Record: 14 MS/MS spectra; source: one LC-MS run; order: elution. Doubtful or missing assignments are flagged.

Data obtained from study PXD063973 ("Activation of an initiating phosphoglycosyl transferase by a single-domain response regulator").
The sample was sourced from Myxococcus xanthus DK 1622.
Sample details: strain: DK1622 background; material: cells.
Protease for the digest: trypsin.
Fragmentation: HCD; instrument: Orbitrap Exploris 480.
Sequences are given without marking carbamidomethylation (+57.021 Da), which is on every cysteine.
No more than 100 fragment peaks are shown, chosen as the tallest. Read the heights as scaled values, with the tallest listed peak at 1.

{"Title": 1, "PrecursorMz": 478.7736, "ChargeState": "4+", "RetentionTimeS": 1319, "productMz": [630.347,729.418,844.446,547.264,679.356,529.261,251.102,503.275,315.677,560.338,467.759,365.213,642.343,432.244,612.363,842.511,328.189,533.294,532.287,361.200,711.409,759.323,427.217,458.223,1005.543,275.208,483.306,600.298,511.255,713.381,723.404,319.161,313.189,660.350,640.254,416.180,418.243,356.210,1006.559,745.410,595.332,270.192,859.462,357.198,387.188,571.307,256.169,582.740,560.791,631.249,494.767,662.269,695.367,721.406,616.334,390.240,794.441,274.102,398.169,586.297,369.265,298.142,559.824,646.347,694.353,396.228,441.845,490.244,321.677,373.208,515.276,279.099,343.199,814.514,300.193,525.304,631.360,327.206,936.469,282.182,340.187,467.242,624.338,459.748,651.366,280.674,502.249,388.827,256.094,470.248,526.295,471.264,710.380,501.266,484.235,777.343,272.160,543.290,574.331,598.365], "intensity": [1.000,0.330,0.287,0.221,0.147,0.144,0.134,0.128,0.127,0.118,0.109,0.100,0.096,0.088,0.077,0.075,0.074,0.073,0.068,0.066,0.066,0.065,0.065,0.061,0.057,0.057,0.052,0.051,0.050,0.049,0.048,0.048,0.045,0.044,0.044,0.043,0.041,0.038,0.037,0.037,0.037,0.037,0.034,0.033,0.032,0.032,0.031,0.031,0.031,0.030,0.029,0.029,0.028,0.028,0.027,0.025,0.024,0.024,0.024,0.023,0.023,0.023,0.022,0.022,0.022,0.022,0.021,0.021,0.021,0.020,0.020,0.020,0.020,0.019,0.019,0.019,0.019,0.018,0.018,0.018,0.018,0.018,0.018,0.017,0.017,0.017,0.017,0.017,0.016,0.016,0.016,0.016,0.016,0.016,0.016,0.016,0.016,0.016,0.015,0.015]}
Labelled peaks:
m/z 270.19: b2
m/z 272.16: y5-NH3 2+
m/z 275.21: y2
m/z 280.67: y5 2+
m/z 369.27: b3
m/z 373.21: y3-NH3
m/z 390.24: y3
m/z 432.24: b8 2+
m/z 467.76: b9 2+
m/z 483.31: b4
m/z 494.77: b10-NH3 2+
m/z 503.28: b10 2+
m/z 515.28: y15 3+
m/z 525.30: y10 2+
m/z 559.82: b11 2+
m/z 560.34: y5
m/z 595.33: b12 2+
m/z 642.34: y13-NH3 2+
m/z 723.40: y6
m/z 794.44: y7
m/z 1005.54: b10
Candidate: RIVNEPT[Dehydrated]AAALAYGLDKK
Certainty: uncertain
Other contenders: RIVNE[Dehydrated]PTAAALAYGLDKK [outside chance]
The peaks do not settle the modification site.
Organism: Myxococcus xanthus

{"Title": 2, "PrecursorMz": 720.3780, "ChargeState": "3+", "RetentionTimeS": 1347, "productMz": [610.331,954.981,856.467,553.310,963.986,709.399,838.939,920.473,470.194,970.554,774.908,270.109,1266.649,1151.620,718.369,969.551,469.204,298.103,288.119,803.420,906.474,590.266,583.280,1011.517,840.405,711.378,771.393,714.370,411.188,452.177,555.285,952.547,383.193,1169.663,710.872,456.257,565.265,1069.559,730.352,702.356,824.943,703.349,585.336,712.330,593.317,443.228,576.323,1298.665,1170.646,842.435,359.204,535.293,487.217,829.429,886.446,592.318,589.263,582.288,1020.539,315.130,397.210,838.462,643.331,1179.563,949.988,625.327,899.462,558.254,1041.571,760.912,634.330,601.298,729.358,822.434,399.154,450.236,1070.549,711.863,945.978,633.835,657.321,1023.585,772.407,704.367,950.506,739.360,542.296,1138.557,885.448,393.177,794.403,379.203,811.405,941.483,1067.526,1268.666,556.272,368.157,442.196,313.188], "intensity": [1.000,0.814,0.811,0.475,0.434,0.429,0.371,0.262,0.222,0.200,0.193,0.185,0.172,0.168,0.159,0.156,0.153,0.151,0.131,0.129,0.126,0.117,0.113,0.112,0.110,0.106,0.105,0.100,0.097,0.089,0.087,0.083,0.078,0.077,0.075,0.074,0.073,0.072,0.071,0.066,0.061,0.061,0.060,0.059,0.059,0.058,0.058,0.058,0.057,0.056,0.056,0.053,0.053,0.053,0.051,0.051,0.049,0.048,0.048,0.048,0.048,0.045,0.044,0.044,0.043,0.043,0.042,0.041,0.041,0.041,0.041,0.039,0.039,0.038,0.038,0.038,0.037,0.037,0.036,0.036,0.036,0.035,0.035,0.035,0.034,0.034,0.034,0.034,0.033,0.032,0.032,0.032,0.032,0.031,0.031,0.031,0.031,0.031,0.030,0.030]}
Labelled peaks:
m/z 315.13: QGE internal
m/z 450.24: b10 2+
m/z 535.29: b12 2+
m/z 585.34: b6
m/z 593.32: y11-H2O 2+
m/z 625.33: b7-NH3
m/z 714.37: precursor-H2O 3+
m/z 718.37: b15 2+
m/z 771.39: b8
m/z 774.91: b16 2+
m/z 794.40: b17-H2O 2+
m/z 803.42: b17 2+
m/z 838.94: b18 2+
m/z 842.44: b9
m/z 899.46: b10
m/z 920.47: b19 2+
m/z 954.98: b20-H2O 2+
m/z 963.99: b20 2+
m/z 1011.52: b21-H2O 2+
m/z 1020.54: b21 2+
m/z 1041.57: a12
m/z 1069.56: b12
m/z 1298.67: b14
Candidate: KASVAQGEAGGITQHIGAYSIT
Certainty: secure
Other contenders: none
Molecular formula: C93H151N27O32; Mass error: +4.8 ppm; Share of listed intensity explained: 30%; Organism: Myxococcus xanthus

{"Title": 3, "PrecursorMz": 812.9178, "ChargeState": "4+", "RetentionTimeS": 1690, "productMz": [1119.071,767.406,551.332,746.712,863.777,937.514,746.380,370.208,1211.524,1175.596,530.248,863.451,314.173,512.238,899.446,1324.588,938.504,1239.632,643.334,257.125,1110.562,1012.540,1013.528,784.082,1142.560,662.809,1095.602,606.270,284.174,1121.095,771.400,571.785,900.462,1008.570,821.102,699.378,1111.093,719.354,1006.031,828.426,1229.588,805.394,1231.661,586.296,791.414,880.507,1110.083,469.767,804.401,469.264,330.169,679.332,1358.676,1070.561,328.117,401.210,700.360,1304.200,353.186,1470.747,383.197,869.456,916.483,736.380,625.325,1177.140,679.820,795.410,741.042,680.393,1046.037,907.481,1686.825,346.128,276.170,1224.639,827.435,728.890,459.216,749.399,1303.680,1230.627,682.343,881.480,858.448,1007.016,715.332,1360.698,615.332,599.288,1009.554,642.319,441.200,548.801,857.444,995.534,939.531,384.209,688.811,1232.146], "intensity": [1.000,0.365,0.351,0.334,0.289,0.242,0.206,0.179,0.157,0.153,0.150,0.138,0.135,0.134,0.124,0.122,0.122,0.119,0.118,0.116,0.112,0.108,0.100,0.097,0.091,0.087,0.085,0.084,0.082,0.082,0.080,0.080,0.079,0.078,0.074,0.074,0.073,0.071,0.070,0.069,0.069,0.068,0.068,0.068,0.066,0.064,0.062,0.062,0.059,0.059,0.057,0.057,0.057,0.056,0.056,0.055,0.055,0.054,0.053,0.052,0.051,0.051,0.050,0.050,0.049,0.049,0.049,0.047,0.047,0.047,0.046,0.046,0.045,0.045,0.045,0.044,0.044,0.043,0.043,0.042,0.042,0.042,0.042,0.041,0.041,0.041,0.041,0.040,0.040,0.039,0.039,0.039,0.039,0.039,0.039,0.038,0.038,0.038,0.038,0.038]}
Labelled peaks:
m/z 257.13: QQ internal
m/z 276.17: y5 2+
m/z 284.17: y2
m/z 314.17: b3
m/z 328.12: ESE-H2O internal
m/z 330.17: LES internal
m/z 346.13: ESE internal
m/z 370.21: IQQ internal
m/z 383.20: b4-H2O
m/z 384.21: y7 2+
m/z 401.21: b4
m/z 469.26: y9 2+
m/z 469.77: y9 2+ M+1
m/z 512.24: b5-H2O
m/z 530.25: b5
m/z 551.33: y5
m/z 625.33: b6-H2O
m/z 643.33: b6
m/z 746.38: y21 3+
m/z 746.71: y21 3+ M+1
m/z 749.40: y7-H2O
m/z 767.41: y7
m/z 771.40: b7
m/z 784.08: y22 3+
m/z 863.45: y8-NH3
m/z 869.46: y24 3+
m/z 880.51: y8
m/z 899.45: b8
m/z 937.51: y9
m/z 1006.03: y19 2+
m/z 1008.57: y10
m/z 1012.54: b9
m/z 1070.56: y20 2+
m/z 1095.60: y11
m/z 1110.08: y21-H2O 2+
m/z 1110.56: y21-NH3 2+
m/z 1119.07: y21 2+
m/z 1175.60: y22 2+
m/z 1224.64: y12
m/z 1230.63: y23-H2O 2+
m/z 1239.63: y23 2+
m/z 1303.68: y24 2+
Candidate: ALESEIQQLPESERPGFLESAGLSEPGLHK
Certainty: probable
Other contenders: none
Molecular formula: C142H226N38O49; Mass error: +1.8 ppm; Share of listed intensity explained: 60%; Organism: Myxococcus xanthus

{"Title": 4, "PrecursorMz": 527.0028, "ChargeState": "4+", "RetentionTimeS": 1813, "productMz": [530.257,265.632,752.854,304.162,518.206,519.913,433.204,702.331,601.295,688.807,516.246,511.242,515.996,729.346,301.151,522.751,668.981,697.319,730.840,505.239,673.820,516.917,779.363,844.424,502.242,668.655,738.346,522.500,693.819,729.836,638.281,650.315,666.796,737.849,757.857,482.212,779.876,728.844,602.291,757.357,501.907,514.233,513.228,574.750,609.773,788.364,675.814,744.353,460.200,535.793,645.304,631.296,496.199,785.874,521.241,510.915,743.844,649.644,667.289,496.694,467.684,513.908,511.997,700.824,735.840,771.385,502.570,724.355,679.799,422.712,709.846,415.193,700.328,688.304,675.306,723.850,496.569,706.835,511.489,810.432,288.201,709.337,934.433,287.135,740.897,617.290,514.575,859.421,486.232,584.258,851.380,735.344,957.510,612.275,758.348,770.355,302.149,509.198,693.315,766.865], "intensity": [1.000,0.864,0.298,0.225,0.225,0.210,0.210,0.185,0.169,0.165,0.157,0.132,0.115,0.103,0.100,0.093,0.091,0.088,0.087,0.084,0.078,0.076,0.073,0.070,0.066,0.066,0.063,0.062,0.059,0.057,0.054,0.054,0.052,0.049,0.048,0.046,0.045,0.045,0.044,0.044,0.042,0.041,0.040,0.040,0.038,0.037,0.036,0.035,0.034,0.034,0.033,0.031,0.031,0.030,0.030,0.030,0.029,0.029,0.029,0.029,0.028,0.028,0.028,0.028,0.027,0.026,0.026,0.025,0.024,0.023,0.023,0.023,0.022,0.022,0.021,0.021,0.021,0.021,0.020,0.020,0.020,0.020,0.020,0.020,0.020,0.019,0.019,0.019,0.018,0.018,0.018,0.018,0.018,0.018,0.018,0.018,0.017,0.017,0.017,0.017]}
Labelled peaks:
m/z 265.63: y4 2+
m/z 287.14: b4
m/z 301.15: y5 2+
m/z 304.16: y2
m/z 415.19: y3-H2O
m/z 422.71: y7 2+
m/z 433.20: y3
m/z 513.23: y4-NH3
m/z 522.50: precursor-H2O 4+
m/z 522.75: precursor-NH3 4+
m/z 530.26: y4
m/z 535.79: y9 2+
m/z 601.30: y5
m/z 649.64: y17 3+
m/z 668.66: y18 3+
m/z 693.82: y11 2+
m/z 702.33: precursor 3+
m/z 743.84: b14-H2O 2+
m/z 752.85: b14 2+
m/z 779.36: b15-H2O 2+
m/z 785.87: y13 2+
m/z 788.36: b15 2+
m/z 844.42: y7
m/z 957.51: y8
Candidate: TGGATFLAYDLIDKAPEER with a calcium ion in place of two protons (+37.947 Da) (unlocalised)
Certainty: probable
Other contenders: none

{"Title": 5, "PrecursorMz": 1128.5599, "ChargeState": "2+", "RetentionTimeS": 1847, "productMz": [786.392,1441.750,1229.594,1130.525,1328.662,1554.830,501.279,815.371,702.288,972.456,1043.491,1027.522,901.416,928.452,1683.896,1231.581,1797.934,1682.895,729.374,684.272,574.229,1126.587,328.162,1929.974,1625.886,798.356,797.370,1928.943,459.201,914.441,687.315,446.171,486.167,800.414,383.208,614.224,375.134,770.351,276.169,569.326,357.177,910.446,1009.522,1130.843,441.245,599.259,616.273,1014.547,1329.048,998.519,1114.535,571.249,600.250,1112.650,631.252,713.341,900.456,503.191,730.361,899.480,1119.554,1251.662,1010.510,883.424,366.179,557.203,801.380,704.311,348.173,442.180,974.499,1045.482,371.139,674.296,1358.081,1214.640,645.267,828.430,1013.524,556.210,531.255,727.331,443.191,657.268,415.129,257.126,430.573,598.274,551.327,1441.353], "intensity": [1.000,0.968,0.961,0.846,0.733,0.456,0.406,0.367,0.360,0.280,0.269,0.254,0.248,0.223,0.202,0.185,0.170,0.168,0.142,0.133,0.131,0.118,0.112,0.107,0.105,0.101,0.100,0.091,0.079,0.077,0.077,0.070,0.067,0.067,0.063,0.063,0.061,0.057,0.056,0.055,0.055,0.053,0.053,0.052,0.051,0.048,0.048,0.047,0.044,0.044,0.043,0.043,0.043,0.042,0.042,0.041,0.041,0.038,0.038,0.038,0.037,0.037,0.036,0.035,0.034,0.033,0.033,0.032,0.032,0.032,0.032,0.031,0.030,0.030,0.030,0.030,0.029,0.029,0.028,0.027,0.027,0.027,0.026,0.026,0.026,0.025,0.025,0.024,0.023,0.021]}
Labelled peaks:
m/z 276.17: y2
m/z 328.16: b4
m/z 357.18: DGAI internal
m/z 375.13: QMD internal
m/z 442.18: b5-NH3
m/z 446.17: AQMD internal
m/z 459.20: b5
m/z 501.28: y4
m/z 556.21: b6-H2O
m/z 557.20: b6-NH3
m/z 574.23: b6
m/z 614.22: b7-NH3
m/z 631.25: b7
m/z 674.30: a8
m/z 684.27: b8-H2O
m/z 702.29: b8
m/z 729.37: y6
m/z 786.39: y7
m/z 797.37: b9-H2O
m/z 798.36: b9-NH3
m/z 815.37: b9
m/z 900.46: a10
m/z 901.42: y8
m/z 910.45: b10-H2O
m/z 928.45: b10
m/z 972.46: y9
m/z 1009.52: b11-H2O
m/z 1010.51: b11-NH3
m/z 1027.52: b11
m/z 1043.49: y10
m/z 1119.55: precursor-H2O 2+
m/z 1126.59: b12
m/z 1130.53: y11
m/z 1229.59: y12
m/z 1328.66: y13
m/z 1441.75: y14
m/z 1554.83: y15
m/z 1625.89: y16
m/z 1682.90: y17
m/z 1683.90: y17 M+1
m/z 1797.93: y18
m/z 1928.94: y19
Candidate: GAAQMDGAILVVSAADGPMPQTR
Certainty: secure
Other contenders: none
Molecular formula: C94H158N28O32S2; Mass error: +0.6 ppm; Share of listed intensity explained: 82%

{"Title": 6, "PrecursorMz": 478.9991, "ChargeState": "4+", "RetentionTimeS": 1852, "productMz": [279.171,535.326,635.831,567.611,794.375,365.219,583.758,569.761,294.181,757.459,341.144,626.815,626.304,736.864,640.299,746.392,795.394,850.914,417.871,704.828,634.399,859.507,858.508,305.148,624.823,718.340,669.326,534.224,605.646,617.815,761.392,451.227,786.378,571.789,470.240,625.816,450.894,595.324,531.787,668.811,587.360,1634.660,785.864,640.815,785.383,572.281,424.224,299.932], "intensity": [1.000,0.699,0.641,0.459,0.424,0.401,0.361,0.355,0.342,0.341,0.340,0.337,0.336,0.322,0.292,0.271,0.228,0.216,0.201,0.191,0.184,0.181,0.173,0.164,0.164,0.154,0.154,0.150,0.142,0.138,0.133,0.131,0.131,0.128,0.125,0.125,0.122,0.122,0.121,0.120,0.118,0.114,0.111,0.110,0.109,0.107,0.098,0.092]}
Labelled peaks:
m/z 294.18: y2
m/z 365.22: y3
m/z 424.22: y11 3+
m/z 535.33: y5
m/z 567.61: y15 3+
m/z 634.40: y6
m/z 635.83: y11 2+
m/z 640.30: b11 2+
m/z 718.34: b13 2+
m/z 736.86: y13 2+
m/z 785.86: y14-NH3 2+
m/z 794.38: y14 2+
m/z 850.91: y15 2+
Candidate: VILDSDPEKPFVGLAFK + a calcium ion in place of two protons (+37.947 Da) (site open)
Certainty: probable
Other contenders: none
Organism: Myxococcus xanthus

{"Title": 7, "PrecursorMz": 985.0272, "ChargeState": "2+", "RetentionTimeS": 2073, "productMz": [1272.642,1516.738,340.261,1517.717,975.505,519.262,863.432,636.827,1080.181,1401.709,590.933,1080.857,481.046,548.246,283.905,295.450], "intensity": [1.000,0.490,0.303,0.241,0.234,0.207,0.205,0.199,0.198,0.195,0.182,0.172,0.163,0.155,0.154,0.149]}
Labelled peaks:
m/z 340.26: b3
m/z 636.83: y11 2+
m/z 863.43: y15-NH3 2+
m/z 1272.64: y11
m/z 1401.71: y12
m/z 1516.74: y13
Candidate: LLLLDEPTNDLDVETLR
Certainty: probable
Other contenders: none
Molecular formula: C86H145N21O31; Mass error: -0.9 ppm; Share of listed intensity explained: 56%; Organism: Myxococcus xanthus

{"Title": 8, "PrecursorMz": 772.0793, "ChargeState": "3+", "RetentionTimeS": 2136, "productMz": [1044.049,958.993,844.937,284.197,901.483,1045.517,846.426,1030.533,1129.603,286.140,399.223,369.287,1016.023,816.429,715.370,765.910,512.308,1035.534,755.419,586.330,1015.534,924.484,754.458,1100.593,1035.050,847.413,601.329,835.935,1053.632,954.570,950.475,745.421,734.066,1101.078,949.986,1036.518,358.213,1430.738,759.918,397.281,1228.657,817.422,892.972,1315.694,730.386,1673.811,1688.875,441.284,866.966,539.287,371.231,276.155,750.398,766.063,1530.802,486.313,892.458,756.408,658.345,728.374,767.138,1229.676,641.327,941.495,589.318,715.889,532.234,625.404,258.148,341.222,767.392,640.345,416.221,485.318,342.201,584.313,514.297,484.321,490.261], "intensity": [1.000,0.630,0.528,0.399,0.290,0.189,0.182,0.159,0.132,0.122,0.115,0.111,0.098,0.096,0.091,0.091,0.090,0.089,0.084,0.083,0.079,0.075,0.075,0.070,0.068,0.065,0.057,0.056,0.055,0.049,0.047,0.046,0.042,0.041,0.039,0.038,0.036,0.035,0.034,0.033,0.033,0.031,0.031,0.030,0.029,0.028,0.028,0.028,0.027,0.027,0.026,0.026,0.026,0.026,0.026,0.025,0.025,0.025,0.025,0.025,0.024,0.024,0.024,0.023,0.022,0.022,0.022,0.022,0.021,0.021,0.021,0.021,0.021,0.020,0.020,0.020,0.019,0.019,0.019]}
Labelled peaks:
m/z 284.20: b3
m/z 286.14: GID internal
m/z 342.20: IDL internal
m/z 369.29: a4
m/z 397.28: b4
m/z 399.22: IGID internal
m/z 512.31: b5
m/z 586.33: y5
m/z 625.40: b6
m/z 658.35: y12 2+
m/z 715.37: y6
m/z 765.91: y14 2+
m/z 816.43: y15 2+
m/z 835.94: y16-H2O 2+
m/z 844.94: y16 2+
m/z 846.43: y7
m/z 892.46: y17-H2O 2+
m/z 892.97: y17-NH3 2+
m/z 901.48: y17 2+
m/z 941.50: y8-H2O
m/z 949.99: y18-H2O 2+
m/z 950.48: y18-NH3 2+
m/z 958.99: y18 2+
m/z 1015.53: y19 2+
m/z 1030.53: y9
m/z 1035.05: y20-H2O 2+
m/z 1035.53: b20 2+
m/z 1044.05: y20 2+
m/z 1100.59: y21 2+
m/z 1129.60: y10
m/z 1228.66: y11
m/z 1315.69: y12
m/z 1530.80: y14
m/z 1688.88: y16
Candidate: IIGIDLGTTNSVVAIMEGREPK picked at isotope +1
Certainty: probable
Other contenders: none
Molecular formula: C100H173N27O33S; Share of listed intensity explained: 74%; Organism: Myxococcus xanthus

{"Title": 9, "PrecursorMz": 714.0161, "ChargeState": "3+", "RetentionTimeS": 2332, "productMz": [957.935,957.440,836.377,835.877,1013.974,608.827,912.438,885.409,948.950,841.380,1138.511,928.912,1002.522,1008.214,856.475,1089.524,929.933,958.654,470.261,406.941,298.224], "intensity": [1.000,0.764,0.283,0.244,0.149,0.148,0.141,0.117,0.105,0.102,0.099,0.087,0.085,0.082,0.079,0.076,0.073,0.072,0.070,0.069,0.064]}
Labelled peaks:
m/z 835.88: y13 2+
m/z 836.38: y13 2+ M+1
m/z 841.38: y5
m/z 885.41: y14 2+
m/z 928.91: y15 2+
m/z 957.44: y16 2+
m/z 957.94: y16 2+ M+1
m/z 1002.52: b10
m/z 1013.97: y17 2+
m/z 1138.51: y8
Candidate: LLGSVGEPINPEAWMWYR with a sodium ion in place of a proton (+21.982 Da); the site is not settled
Certainty: uncertain
Other contenders: none

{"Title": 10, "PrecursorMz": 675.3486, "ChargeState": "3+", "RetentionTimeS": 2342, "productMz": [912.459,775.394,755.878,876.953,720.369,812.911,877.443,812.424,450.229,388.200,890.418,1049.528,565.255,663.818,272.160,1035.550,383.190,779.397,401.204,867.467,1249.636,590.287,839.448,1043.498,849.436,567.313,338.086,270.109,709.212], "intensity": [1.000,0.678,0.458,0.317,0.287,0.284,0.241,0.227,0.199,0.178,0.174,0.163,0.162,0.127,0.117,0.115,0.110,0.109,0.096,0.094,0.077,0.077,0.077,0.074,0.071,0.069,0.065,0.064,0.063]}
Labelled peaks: none
Candidate: unknown

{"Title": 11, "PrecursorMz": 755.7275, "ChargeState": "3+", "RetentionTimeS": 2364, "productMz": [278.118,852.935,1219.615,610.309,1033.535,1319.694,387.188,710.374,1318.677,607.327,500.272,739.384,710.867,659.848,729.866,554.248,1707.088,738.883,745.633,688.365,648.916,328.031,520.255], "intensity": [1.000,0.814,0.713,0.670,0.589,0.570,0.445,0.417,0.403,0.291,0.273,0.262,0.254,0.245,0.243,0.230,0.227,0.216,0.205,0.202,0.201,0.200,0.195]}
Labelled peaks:
m/z 278.12: y2
m/z 387.19: TGLD internal
m/z 607.33: b5
m/z 610.31: b10 2+
m/z 659.85: b11 2+
m/z 710.37: b12 2+
m/z 729.87: b13-H2O 2+
m/z 738.88: b13 2+
m/z 739.38: b13 2+ M+1
m/z 852.94: b15 2+
m/z 1033.54: b9
m/z 1219.62: b10
m/z 1318.68: b11
Candidate: LQVEHPVTEWVTGLDLVAMQ
Certainty: probable
Other contenders: none
Molecular formula: C102H161N25O31S; Mass error: +4.2 ppm; Share of listed intensity explained: 71%; Organism: Myxococcus xanthus

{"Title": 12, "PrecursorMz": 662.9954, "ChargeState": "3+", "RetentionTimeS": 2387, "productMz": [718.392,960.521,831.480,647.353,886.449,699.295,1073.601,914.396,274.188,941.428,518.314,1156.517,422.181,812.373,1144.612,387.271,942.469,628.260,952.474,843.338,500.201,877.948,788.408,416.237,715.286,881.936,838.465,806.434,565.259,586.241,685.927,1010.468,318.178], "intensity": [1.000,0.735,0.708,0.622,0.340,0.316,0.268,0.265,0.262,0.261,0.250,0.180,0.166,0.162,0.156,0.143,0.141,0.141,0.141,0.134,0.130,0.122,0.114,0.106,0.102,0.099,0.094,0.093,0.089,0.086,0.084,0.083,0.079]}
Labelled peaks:
m/z 274.19: y2
m/z 387.27: y3
m/z 416.24: y7 2+
m/z 500.20: PDTGE internal
m/z 518.31: y4
m/z 586.24: b6
m/z 628.26: PDTGEQ internal
m/z 647.35: y5
m/z 715.29: b7
m/z 718.39: y6
m/z 831.48: y7
m/z 843.34: b8
m/z 877.95: y16-NH3 2+
m/z 886.45: y16 2+
m/z 914.40: b9
m/z 960.52: y8
m/z 1073.60: y9
m/z 1156.52: b11
Candidate: SQPDTGEQALEIAEMLVR
Certainty: secure
Other contenders: none
Molecular formula: C83H139N23O31S; Mass error: -4.2 ppm; Share of listed intensity explained: 73%

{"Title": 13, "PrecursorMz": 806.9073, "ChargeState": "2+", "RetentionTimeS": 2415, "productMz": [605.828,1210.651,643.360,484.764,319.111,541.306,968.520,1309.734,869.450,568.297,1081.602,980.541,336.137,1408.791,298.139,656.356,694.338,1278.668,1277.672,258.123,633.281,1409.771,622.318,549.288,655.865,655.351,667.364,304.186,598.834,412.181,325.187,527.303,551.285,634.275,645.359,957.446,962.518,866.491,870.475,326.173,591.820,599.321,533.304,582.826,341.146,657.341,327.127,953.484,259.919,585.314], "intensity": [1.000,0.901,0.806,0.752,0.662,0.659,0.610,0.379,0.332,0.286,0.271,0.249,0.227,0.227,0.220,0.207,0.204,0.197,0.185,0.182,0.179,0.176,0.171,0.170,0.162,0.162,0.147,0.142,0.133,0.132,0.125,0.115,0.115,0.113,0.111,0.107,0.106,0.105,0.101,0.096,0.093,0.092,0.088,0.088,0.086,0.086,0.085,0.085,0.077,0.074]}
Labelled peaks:
m/z 336.14: y2
m/z 633.28: y5
m/z 656.36: b7
m/z 866.49: b9
m/z 957.45: y8
m/z 962.52: b10-H2O
m/z 980.54: b10
m/z 1277.67: b13
m/z 1278.67: b13 M+1
Candidate: LLGSVGEPINPEAWM
Certainty: favoured
Other contenders: none

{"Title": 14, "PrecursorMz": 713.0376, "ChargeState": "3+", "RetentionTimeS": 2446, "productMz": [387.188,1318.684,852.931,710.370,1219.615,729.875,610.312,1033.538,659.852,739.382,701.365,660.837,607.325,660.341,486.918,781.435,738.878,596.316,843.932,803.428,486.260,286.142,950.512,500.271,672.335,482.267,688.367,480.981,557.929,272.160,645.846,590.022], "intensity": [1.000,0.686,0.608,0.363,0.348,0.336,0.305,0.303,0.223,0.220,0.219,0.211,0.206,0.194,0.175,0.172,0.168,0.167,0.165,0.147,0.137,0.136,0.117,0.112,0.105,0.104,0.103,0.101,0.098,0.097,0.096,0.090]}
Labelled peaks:
m/z 272.16: TGL internal
m/z 286.14: GLD internal
m/z 387.19: TGLD internal
m/z 607.33: b5
m/z 610.31: b10 2+
m/z 659.85: b11 2+
m/z 701.37: b12-H2O 2+
m/z 710.37: b12 2+
m/z 729.88: b13-H2O 2+
m/z 738.88: b13 2+
m/z 739.38: b13 2+ M+1
m/z 803.43: b7
m/z 843.93: b15-H2O 2+
m/z 852.93: b15 2+
m/z 950.51: b17-NH3 2+
m/z 1033.54: b9
m/z 1219.62: b10
m/z 1318.68: b11
Candidate: LQVEHPVTEWVTGLDLVAM
Certainty: probable
Other contenders: none
Molecular formula: C97H153N23O29S; Mass error: -0.7 ppm; Share of listed intensity explained: 75%; Organism: Myxococcus xanthus